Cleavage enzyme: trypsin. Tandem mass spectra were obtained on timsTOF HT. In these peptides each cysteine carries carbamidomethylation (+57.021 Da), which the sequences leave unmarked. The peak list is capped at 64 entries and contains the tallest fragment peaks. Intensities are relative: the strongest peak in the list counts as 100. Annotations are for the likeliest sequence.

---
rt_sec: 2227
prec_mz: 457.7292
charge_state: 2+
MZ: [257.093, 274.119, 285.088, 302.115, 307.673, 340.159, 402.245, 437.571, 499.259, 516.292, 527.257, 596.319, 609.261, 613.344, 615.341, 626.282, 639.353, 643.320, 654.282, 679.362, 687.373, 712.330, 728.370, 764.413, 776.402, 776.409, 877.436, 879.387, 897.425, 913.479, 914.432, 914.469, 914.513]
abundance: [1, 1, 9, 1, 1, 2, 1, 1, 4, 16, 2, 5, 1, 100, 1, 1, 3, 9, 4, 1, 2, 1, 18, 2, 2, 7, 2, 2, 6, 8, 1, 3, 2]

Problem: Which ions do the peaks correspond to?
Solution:
m/z 402.245: y3 +QVR
m/z 516.292: y4 +N
m/z 613.344: y5 +P
m/z 728.370: y6 +D
m/z 302.115: b2 +WD
m/z 499.259: y4-NH3
m/z 596.319: y5-NH3
m/z 274.119: a2

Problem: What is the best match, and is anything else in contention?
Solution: WDPNQVR
Confidence in the match: 0.99
Alternative assignments: none